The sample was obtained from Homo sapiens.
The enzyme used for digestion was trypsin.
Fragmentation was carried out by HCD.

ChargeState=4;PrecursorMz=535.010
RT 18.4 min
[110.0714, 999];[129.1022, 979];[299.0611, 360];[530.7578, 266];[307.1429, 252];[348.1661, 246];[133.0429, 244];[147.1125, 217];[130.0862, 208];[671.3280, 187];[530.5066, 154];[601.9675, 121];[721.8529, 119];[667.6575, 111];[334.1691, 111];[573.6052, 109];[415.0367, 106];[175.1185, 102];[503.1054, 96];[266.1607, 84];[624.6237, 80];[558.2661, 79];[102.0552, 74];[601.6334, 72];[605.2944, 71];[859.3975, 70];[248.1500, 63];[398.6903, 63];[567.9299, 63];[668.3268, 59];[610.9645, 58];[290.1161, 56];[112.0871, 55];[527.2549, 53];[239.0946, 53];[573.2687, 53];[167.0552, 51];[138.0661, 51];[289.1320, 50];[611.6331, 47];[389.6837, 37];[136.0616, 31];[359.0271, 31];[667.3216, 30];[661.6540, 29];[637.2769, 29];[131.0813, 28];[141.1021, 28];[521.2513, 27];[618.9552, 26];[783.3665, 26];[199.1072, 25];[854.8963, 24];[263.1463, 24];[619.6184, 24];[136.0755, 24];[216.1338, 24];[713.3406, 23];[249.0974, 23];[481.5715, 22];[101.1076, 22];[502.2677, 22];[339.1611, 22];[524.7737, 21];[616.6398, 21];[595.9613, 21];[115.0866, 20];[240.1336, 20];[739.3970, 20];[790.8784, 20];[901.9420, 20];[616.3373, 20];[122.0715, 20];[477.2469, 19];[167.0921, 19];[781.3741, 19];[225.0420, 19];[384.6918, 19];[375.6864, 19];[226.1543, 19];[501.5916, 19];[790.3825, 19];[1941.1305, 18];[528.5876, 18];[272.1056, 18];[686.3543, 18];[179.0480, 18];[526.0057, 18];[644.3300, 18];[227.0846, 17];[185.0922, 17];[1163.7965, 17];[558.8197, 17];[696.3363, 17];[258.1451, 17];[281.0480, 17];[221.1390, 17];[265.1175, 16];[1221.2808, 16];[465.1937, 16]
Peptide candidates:
1. HKYEHTGKRPHEC[Carbamidomethyl]GIC[Carbamidomethyl]K, 0.99
PTMs: carbamidomethylation on C13 and carbamidomethylation on C16
Protein match: Zinc finger E-box-binding homeobox 1 (ZEB1, P37275)
Residues: 922-938
What each peak is: 110.0714 (imm(H)) | 129.1022 (y1-H2O) | 530.7578 (precursor-NH3⁴⁺) | 307.1429 (y2) | 348.1661 (b5²⁺) | 133.0429 (imm(C(cam))) | 147.1125 (y1) | 130.0862 (y1-NH3) | 671.3280 (y11²⁺) | 530.5066 (precursor-H2O⁴⁺) | 721.8529 (y12²⁺) | 573.6052 (b14³⁺ isotope) | 266.1607 (b2) | 624.6237 (y15³⁺) | 558.2661 (b4) | 102.0552 (imm(E)) | 859.3975 (b14²⁺) | 248.1500 (b2-H2O) | 398.6903 (b6²⁺) | 610.9645 (b15³⁺) | 290.1161 (y2-NH3) | 112.0871 (imm(R-NH3)) | 527.2549 (y13³⁺) | 573.2687 (b14³⁺) | 289.1320 (y2-H2O) | 389.6837 (b6-H2O²⁺) | 667.3216 (y16³⁺) | 637.2769 (y5) | 854.8963 (y14²⁺) | 136.0755 (imm(Y)) | 713.3406 (y12-NH3²⁺) | 481.5715 (y12³⁺) | 101.1076 (imm(K)) | 339.1611 (b5-H2O²⁺) | 790.8784 (y13²⁺ isotope) | 477.2469 (y4) | 781.3741 (y13-H2O²⁺) | 790.3825 (y13²⁺) | 686.3543 (b11²⁺)